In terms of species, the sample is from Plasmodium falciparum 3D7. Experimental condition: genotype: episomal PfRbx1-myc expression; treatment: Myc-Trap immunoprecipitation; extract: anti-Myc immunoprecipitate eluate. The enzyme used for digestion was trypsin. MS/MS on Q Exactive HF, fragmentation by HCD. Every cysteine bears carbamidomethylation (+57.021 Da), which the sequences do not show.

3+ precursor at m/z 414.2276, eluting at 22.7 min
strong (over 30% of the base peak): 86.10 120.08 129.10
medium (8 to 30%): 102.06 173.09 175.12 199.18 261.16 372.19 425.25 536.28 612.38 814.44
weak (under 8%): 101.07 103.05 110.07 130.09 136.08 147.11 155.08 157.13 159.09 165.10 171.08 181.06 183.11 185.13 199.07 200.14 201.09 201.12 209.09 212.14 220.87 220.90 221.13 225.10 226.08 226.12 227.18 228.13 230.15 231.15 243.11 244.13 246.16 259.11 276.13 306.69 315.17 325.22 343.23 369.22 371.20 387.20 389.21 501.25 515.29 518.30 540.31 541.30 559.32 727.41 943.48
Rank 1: TKLNTFFQNK - high
Theoretical neutral mass: 1239.6612 Da
Bonds covered: 6 of 9
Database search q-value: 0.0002
Observed mass: 1239.661 Da
Order not shown by the fragments: T1-K2, N4-F6
Fragment ions: y1 (147.11), y2 (261.16), y3 (389.21), y4 (536.28), b2 (230.15), b3 (343.23), y1-H2O (129.10), y1-NH3 (130.09), y2-NH3 (244.13), y3-H2O (371.20), y3-NH3 (372.19), b2-H2O (212.14), b3-H2O (325.22), b5-H2O (540.31), b5-NH3 (541.30), internal LN-CO (200.14), internal LN (228.13), internal QN (243.11), internal FQ (276.13), L/I immonium (86.10), Q immonium (101.07), F immonium (120.08)